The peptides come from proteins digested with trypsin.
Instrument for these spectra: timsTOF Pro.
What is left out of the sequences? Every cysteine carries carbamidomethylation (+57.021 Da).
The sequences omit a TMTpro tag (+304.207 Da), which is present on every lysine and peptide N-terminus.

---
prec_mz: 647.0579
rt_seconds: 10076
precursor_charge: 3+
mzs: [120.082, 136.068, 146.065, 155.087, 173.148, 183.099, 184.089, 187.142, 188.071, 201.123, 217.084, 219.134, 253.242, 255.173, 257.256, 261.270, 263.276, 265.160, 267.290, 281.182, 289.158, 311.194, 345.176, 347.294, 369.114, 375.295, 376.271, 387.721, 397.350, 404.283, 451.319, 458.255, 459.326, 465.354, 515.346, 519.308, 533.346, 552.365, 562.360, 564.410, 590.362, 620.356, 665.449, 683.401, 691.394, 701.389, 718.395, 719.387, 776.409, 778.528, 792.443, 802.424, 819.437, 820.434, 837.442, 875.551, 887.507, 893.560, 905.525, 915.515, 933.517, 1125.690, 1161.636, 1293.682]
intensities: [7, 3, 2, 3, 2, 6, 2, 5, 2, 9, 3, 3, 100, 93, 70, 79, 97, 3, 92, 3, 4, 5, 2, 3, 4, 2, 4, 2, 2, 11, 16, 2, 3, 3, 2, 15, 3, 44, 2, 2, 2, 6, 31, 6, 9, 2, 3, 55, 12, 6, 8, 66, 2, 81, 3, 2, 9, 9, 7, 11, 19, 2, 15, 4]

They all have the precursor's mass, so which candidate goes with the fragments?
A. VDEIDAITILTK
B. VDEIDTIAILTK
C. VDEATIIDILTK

C, namely VDEATIIDILTK. Matched b and y ions by option: 7 for A, 7 for B and 11 for C.

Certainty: high, 99%
Interpreted peaks:
451.319	y1 +K
552.365	y2 +T
665.449	y3 +L
778.528	y4 +I
893.560	y5 +D
404.283	b1 +V
519.308	b2 +D
719.387	b4 +EA
820.434	b5 +T
933.517	b6 +I
1161.636	b8 +ID
875.551	y5-H2O
802.424	b5-H2O
915.515	b6-H2O
620.356	a3
691.394	a4
792.443	a5
905.525	a6